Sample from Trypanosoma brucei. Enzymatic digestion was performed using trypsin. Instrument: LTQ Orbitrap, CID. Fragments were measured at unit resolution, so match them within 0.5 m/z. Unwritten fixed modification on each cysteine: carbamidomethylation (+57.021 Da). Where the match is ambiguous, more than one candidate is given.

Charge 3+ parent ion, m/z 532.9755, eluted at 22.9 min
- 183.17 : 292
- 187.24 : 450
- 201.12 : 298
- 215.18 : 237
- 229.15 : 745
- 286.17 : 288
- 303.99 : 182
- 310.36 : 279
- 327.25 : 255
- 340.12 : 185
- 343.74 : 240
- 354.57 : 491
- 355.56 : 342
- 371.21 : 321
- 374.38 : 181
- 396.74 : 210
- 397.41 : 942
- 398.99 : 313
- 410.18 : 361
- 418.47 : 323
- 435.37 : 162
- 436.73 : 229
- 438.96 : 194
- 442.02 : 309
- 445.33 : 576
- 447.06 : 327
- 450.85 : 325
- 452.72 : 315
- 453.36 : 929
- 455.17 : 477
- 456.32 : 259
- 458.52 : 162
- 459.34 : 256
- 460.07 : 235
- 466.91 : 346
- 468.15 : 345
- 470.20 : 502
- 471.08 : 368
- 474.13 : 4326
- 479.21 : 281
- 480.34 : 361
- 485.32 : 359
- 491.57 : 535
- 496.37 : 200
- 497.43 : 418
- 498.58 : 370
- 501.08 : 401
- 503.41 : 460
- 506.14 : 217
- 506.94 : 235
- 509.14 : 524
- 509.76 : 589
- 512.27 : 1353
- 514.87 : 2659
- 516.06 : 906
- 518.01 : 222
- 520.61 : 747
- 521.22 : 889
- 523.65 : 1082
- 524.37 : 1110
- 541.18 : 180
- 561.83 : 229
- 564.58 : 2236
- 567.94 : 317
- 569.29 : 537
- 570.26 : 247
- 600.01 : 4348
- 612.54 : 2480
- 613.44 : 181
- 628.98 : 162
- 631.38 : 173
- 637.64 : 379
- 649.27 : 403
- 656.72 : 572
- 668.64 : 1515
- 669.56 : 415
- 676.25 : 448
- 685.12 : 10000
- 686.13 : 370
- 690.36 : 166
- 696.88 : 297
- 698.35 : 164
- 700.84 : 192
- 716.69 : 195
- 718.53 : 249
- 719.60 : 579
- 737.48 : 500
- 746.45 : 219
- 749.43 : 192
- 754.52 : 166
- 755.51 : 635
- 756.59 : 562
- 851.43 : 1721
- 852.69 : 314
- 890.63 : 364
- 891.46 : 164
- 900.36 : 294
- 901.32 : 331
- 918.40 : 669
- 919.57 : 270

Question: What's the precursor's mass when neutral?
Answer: From (m/z − 1.00728) × 3 we get 1595.905 Da.

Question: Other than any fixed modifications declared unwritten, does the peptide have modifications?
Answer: None to report.

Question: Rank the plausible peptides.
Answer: VEGLAVKPGTTVAQAR, probability 0.99

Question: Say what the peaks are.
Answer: 201.12 -> a2 | 286.17 -> b3 | 445.33 -> y4 | 470.20 -> b5 | 514.87 -> y10^2+ | 564.58 -> y11^2+ | 569.29 -> b6 | 570.26 -> b6 isotope | 600.01 -> y12^2+ | 612.54 -> b13^2+ | 685.12 -> y14^2+ | 746.45 -> y7 | 851.43 -> b9

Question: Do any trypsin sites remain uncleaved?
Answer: Missed sites: 0.

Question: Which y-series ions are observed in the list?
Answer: y4, y7, y10, y11, y12 and y14.

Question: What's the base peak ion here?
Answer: m/z: 685.12 | Ion: y14^2+ | Description: the last 14 residues (GLAVKPGTTVAQAR), charge 2+

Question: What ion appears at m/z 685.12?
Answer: The peak at m/z 685.12 is y14^2+: the last 14 residues (GLAVKPGTTVAQAR), charge 2+.